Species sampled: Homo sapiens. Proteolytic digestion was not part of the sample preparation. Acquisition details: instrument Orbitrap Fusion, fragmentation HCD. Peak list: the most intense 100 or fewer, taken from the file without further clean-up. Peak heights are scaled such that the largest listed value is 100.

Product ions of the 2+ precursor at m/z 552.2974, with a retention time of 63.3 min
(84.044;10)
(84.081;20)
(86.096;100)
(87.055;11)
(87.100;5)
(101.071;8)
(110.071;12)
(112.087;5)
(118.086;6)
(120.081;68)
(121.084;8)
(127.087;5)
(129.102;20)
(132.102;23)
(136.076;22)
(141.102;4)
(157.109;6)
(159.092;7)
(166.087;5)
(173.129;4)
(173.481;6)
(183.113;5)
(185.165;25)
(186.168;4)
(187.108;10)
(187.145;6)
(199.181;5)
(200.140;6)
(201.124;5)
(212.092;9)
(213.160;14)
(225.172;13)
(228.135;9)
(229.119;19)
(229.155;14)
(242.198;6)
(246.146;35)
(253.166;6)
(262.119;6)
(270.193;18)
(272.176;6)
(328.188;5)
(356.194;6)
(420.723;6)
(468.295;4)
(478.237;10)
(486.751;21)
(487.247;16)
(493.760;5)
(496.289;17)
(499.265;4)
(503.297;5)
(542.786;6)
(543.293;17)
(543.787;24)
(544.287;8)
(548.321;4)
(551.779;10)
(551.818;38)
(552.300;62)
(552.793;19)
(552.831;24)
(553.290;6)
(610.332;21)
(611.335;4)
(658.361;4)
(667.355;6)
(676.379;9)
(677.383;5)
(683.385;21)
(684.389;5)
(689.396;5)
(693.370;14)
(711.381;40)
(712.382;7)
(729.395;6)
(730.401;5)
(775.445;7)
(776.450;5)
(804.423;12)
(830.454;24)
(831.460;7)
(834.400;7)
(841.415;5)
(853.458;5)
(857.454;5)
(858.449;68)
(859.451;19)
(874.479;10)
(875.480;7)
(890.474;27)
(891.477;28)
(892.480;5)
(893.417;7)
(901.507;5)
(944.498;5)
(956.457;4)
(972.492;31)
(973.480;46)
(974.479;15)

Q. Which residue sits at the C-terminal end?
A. That is leucine or isoleucine (L/I).

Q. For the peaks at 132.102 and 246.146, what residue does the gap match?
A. Taking the difference yields 114.044, in agreement with asparagine (N), residue mass 114.043.

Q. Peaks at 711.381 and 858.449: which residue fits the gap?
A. The separation is 147.068, consistent with phenylalanine (F) at residue mass 147.068.

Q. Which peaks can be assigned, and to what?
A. 132.102 = y1, 246.146 = y2, 834.400 = y7, 270.193 = b2, 496.289 = b4, 610.332 = b5, 711.381 = b6, 356.194 = b6^2, 858.449 = b7, 972.492 = b8, 486.751 = b8^2, 228.135 = y2-18, 229.119 = y2-17, 253.166 = b2-17, 693.370 = b6-18, 841.415 = b7-17, 420.723 = b7-18^2, 478.237 = b8-17^2, 242.198 = a2, 468.295 = a4, 683.385 = a6, 830.454 = a7, 944.498 = a8, 543.293 = precursor-18^2, 543.787 = precursor-17^2, 552.300 = precursor^2, 262.119 = internal-FN, 84.044 = E-18 immonium, 86.096 = L/I immonium, 87.055 = N immonium, 112.087 = R-17 immonium, 120.081 = F immonium, 87.100 = L/I immonium 13C, 121.084 = F immonium 13C, 544.287 = precursor-17^2 13C, 611.335 = b5 13C, 684.389 = a6 13C, 712.382 = b6 13C, 831.460 = a7 13C, 859.451 = b7 13C

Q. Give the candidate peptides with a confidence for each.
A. RLPENTFNI (99%)

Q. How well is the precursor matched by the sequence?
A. The expected m/z is 552.2958, making the error +2.8 ppm.

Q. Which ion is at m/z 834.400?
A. m/z 834.400, ion y7, the last 7 residues (PENTFNI), charge 1+.

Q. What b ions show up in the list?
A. b2, b4, b5, b6, b7 and b8.

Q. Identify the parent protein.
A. Probable E3 ubiquitin-protein ligase HERC6 (HERC6, Q8IVU3), residues 578 to 586.